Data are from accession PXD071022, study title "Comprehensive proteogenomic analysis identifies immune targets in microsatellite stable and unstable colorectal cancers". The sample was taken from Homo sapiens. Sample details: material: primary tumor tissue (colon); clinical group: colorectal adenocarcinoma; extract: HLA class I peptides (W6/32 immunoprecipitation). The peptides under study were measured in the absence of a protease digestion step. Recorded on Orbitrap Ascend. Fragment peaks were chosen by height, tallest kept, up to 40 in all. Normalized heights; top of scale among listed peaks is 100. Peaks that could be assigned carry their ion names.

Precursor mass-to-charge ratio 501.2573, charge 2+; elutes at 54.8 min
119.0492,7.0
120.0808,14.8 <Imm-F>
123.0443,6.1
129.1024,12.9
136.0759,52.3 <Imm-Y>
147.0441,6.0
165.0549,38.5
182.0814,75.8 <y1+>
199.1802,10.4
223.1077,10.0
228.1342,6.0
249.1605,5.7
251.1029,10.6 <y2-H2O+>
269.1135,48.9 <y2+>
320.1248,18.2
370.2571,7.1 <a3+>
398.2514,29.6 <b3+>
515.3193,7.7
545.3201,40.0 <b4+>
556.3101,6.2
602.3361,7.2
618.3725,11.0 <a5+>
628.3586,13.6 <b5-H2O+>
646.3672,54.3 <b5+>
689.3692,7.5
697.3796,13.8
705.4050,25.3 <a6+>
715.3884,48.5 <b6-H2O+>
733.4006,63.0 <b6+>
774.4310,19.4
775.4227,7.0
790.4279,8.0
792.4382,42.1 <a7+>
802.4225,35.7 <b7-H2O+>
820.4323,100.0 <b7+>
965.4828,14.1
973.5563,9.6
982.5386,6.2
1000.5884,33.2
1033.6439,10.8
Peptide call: RQIFTSSY, probability 99%
Mods: none; Chemical formula: C45H68N12O14; Precursor error: +2.2 ppm; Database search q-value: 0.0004; Order taken from the database: R1-I3